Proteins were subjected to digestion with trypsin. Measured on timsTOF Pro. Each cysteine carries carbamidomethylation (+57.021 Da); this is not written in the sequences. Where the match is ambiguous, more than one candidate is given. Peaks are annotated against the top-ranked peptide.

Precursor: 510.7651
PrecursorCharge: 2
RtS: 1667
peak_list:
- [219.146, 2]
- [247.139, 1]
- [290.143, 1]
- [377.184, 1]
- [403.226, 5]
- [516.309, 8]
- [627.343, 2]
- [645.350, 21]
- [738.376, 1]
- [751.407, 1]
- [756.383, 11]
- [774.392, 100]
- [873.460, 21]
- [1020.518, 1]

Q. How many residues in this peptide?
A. Its length is 8 residues.

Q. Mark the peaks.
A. {"y2 +DR": 290.143, "y3 +I": 403.226, "y4 +L": 516.309, "y5 +E": 645.350, "y6 +E": 774.392, "y7 +V": 873.460, "b2 +FV": 247.139, "y5-H2O": 627.343, "y6-H2O": 756.383, "a2": 219.146}

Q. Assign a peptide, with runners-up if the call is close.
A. FVEELIDR
ID confidence: 0.99

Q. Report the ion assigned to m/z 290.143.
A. The signal at m/z 290.143 is annotated y2: the last 2 residues (DR), charge 1+.

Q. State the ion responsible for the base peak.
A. That peak, m/z 774.392, is y6: the last 6 residues (EELIDR), charge 1+.